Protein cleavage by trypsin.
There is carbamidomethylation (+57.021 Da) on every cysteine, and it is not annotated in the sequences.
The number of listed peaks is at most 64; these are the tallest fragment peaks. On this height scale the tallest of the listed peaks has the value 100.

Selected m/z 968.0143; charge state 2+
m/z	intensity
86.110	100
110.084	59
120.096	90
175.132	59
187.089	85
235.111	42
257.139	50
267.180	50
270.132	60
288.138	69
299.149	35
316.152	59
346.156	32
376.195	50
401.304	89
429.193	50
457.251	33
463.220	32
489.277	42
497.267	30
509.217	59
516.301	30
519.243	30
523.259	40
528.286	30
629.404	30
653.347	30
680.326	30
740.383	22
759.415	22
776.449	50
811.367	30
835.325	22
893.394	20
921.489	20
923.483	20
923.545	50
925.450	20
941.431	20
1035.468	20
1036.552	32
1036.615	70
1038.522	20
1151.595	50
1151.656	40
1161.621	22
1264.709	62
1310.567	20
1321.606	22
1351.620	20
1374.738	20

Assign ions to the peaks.
  516.301 y4
  629.404 y5 +I
  776.449 y6 +F
  923.545 y7 +F
  1036.615 y8 +L
  1151.656 y9 +D
  1264.709 y10 +L
  759.415 y6-NH3
  1374.738 y11-H2O
  288.138 a2
  523.259 internal DLFF

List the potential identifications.
EWVQQLDLFFIDLIR
Est. probability: 99%
Other candidates: none